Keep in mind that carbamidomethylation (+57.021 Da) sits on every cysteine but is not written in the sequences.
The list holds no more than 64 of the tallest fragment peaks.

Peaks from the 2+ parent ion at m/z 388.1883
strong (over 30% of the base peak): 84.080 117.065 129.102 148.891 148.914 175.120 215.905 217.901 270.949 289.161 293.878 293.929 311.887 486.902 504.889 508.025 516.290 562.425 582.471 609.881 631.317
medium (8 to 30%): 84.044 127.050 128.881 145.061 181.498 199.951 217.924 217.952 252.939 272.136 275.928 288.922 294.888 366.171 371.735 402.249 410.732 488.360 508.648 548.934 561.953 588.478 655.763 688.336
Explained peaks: {"y1 +R": 175.120, "y2 +N": 289.161, "y3 +L": 402.249, "y4 +N": 516.290, "y5 +D": 631.317, "y6 +G": 688.336, "b2 +SG": 145.061, "y2-NH3": 272.136, "b2-H2O": 127.050, "a2": 117.065}
Putative IDs:
#1 SGDNLNR (99%)
Mods: none
Elemental formula: C29H50N12O13
Calculated mass: 774.3620 Da
Mass error: +0.0 ppm
Matched intensity: 21%
Cleavages seen: 6 of 6
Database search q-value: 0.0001
Neutral mass: 774.362 Da
Residues whose order the peaks leave open: none

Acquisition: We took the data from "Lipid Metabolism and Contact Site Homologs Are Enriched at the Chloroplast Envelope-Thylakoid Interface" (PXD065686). Sample from Lathyrus oleraceus. The sample: material: chloroplast membrane fraction; extract: sucrose gradient membrane fraction, in-gel tryptic digest. The peptides come from proteins digested with trypsin. The mass spectrometer was Orbitrap Eclipse.